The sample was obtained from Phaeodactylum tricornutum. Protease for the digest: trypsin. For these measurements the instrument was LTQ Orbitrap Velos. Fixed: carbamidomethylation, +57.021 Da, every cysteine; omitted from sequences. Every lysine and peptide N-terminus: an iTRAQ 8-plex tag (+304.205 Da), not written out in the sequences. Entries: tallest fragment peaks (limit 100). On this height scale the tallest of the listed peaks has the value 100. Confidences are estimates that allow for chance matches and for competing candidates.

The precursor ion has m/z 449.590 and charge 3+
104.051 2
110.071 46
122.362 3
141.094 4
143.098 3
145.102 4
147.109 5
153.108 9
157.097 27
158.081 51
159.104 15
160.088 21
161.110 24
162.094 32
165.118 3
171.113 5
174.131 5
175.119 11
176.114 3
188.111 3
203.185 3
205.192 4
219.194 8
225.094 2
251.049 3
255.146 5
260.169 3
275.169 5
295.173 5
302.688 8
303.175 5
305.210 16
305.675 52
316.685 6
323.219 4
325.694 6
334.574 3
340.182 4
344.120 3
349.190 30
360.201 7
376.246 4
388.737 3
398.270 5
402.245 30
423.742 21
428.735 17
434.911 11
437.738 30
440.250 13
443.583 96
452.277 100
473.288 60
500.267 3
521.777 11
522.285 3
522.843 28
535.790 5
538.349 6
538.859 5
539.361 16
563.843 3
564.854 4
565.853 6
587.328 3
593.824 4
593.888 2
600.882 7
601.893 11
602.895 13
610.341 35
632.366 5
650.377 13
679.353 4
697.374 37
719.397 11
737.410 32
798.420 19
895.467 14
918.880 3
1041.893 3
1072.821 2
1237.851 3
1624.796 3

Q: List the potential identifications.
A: FPTSHAVQR - 99%

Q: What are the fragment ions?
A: b1 at 452.277, precursor-H2O^3 at 443.583, y4 at 473.288, y5^2 at 305.675, imm. H at 110.071, y6 at 697.374, y5 at 610.341, b4 at 737.410, y6^2 at 349.190, y3 at 402.245, b5^2 at 437.738, y7 at 798.420, b5-H2O^2 at 428.735, tag ion at 305.210, y8 at 895.467, b3 at 650.377, b4-H2O at 719.397, y1 at 175.119, b3-H2O at 632.366, internal AV at 171.113, y2 at 303.175, y6-H2O^2 at 340.182, y6-H2O at 679.353